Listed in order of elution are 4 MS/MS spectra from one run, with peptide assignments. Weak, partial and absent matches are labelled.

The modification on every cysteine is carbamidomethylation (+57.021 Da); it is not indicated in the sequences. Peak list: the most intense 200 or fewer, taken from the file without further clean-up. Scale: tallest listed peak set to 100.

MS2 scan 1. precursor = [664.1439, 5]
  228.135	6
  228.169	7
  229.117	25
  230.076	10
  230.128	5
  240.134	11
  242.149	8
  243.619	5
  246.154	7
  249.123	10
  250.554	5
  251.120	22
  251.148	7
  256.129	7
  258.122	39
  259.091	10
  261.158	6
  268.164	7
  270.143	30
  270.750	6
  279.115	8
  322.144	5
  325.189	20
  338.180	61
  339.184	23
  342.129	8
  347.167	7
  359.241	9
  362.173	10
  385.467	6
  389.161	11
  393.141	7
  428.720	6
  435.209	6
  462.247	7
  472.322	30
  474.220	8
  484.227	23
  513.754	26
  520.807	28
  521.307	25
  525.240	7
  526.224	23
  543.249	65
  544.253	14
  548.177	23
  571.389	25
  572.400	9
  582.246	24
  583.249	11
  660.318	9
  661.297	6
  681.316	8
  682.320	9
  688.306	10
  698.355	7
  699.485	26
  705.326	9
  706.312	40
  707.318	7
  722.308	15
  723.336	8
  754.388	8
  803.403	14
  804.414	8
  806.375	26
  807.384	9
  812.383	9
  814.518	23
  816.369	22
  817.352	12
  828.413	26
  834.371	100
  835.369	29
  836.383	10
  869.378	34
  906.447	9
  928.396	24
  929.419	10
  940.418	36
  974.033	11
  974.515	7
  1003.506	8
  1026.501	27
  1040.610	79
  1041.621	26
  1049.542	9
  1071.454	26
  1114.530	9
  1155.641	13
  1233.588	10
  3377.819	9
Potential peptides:
#1 QREEYQPATPGLGMFVEVKDPEDKVILAR isolated at M+1 (90%)
Formula: C147H235N39O46S | Species: Homo sapiens | Order not shown by the fragments: Q1-E4, P7-K19, P21-E22, A28-R29
Fragment matches: 834.371 -> b6, 1040.610 -> y9, 543.249 -> b4, 706.312 -> b5, 270.143 -> int. PAT, 472.322 -> y4, 835.369 -> b6 13C, 520.807 -> y9^2, 1041.621 -> y9 13C, 699.485 -> y6, 806.375 -> a6, 521.307 -> y9^2 13C, 571.389 -> y5, 526.224 -> b4-NH3, 814.518 -> y7, 816.369 -> b6-H2O, 325.189 -> int. PGLG, 544.253 -> b4 13C, 1155.641 -> y10, 817.352 -> b6-NH3, 688.306 -> b5-H2O, 807.384 -> a6 13C, 359.241 -> y3, 342.129 -> int. DPE, 525.240 -> b4-H2O, 246.154 -> y2, 707.318 -> b5 13C, 268.164 -> int. PGL, 256.129 -> int. TPG, 228.135 -> int. GLG

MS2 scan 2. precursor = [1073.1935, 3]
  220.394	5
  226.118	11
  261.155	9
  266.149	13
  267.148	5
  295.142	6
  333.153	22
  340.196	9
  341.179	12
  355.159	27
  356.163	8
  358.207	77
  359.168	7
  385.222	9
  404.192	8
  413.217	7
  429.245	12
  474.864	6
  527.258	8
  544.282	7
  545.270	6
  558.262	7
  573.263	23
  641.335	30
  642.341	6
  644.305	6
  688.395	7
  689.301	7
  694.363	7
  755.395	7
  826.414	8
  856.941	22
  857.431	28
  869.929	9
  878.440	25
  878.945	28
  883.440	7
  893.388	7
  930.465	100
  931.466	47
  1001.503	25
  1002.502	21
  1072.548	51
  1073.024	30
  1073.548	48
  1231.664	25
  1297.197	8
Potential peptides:
#1 FGQAATMEGIGAIGGTPPAFN[+0.9840]RAAPGAEFAPNK (90%)
Formula: C143H217N39O44S | Precursor mass error: -2.3 ppm | Species: Homo sapiens | Order not shown by the fragments: F1-Q3, A5-G9, I10-T16, P17-A23, P25-F29, N32-K33
Fragment matches: 930.465 -> y9, 358.207 -> y3, 931.466 -> y9 13C, 878.945 -> y17^2 13C, 355.159 -> int. PGAE, 1001.503 -> y10, 878.440 -> y17^2, 573.263 -> int. PGAEFA, 333.153 -> b3, 1002.502 -> y10 13C, 266.149 -> int. PPA, 429.245 -> y4, 341.179 -> y3-NH3, 226.118 -> int. APG, 869.929 -> y17-NH3^2, 261.155 -> y2, 340.196 -> y3-H2O, 404.192 -> b4, 356.163 -> int. PGAE 13C, 558.262 -> b6-H2O, 689.301 -> b7-H2O, 893.388 -> b9, 413.217 -> int. PPAF

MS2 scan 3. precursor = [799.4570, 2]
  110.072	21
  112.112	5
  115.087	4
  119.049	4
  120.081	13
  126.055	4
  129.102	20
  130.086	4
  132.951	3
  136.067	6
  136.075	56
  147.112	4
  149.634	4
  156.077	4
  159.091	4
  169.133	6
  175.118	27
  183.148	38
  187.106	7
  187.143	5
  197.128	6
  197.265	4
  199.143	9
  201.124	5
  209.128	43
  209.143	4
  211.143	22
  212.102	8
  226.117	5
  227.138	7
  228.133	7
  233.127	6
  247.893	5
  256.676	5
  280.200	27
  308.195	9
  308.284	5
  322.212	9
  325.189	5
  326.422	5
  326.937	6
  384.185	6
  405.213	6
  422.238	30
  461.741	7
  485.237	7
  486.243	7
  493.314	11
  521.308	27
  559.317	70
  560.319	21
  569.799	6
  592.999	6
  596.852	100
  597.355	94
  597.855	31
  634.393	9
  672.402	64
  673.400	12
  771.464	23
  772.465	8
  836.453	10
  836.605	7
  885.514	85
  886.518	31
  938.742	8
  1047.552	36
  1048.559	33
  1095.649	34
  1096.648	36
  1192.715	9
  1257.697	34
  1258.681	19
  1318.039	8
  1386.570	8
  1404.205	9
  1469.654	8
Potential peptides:
#1 QIYPPINVLPSLSR isolated at M+1 (90%)
Formula: C74H121N19O20 | Order not shown by the fragments: Q1-Y3, P5-I6, P10-S13
Fragment matches: 596.852 -> y11^2, 597.355 -> y11^2 13C, 885.514 -> y8, 559.317 -> y5, 672.402 -> y6, 136.075 -> Imm-Y, 183.148 -> int. PI-CO, 1096.648 -> y10 13C, 1095.649 -> y10, 597.855 -> y11^2 13C2, 886.518 -> y8 13C, 422.238 -> int. PPIN, 175.118 -> y1, 521.308 -> int. PPINV, 771.464 -> y7, 211.143 -> int. PI, 560.319 -> y5 13C, 673.400 -> y6 13C, 308.195 -> int. PPI, 1192.715 -> y11, 634.393 -> int. PPINVL, 772.465 -> y7 13C, 228.133 -> int. IN, 485.237 -> b4-NH3, 405.213 -> b3, 325.189 -> int. PIN, 201.124 -> int. SL

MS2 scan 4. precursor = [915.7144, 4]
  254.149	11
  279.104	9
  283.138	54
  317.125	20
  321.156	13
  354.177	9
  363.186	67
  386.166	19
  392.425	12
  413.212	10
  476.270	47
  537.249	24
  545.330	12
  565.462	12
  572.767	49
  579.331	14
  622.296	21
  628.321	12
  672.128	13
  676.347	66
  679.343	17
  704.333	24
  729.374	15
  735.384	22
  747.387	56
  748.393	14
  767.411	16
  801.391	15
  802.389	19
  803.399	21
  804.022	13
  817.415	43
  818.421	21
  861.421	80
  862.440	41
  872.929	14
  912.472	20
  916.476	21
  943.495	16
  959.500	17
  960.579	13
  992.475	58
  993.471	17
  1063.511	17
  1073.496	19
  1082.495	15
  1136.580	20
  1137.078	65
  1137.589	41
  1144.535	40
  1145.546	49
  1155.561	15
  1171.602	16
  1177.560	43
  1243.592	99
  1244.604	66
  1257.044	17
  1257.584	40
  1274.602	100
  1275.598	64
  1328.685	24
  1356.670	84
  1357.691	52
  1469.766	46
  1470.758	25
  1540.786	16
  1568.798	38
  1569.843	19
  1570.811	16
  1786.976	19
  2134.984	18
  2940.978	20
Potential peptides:
#1 MLAEDELRDAVLLVFANKQDLPNAMNAAEITDK isolated at M+1 (75%)
#2 MLAEDELRDAVLLVFAN[+0.9840]KQDLPNAMNAAEITDK (10%)
#3 MLAEDELRDAVLLVFANKQ[+0.9840]DLPNAMNAAEITDK (5%)
Fragment matches for the leading candidate: 1274.602 -> y12, 1243.592 -> b11, 1356.670 -> b12, 861.421 -> y8, 363.186 -> y3, 1244.604 -> b11 13C, 676.347 -> y6, 1137.078 -> b20^2 13C, 1275.598 -> y12 13C, 992.475 -> y9, 747.387 -> y7, 283.138 -> int. PNA, 572.767 -> b10^2, 1145.546 -> b10 13C, 476.270 -> y4, 1469.766 -> b13, 1177.560 -> y11, 1137.589 -> b20^2 13C2, 1257.584 -> y12-NH3, 1144.535 -> b10, 1470.758 -> b13 13C, 537.249 -> b9^2, 1328.685 -> a12, 735.384 -> b13^2, 622.296 -> b11^2, 317.125 -> int. NAM, 1136.580 -> b20^2, 386.166 -> int. NAAE, 1073.496 -> b9, 1786.976 -> b16, 993.471 -> y9 13C, 1063.511 -> y10, 1171.602 -> b32^3, 729.374 -> y7-H2O, 748.393 -> y7 13C

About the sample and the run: Source species: Homo sapiens. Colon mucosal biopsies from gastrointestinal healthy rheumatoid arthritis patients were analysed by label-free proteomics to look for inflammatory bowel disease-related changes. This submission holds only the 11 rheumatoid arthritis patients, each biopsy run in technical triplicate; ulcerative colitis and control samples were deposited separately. Conditions of this sample: material: colon mucosa biopsy; clinical group: rheumatoid arthritis, gastrointestinal healthy; method: label-free LC-MS/MS, Q Exactive Plus, positive DDA. Protease: trypsin. Fragmentation used: HCD.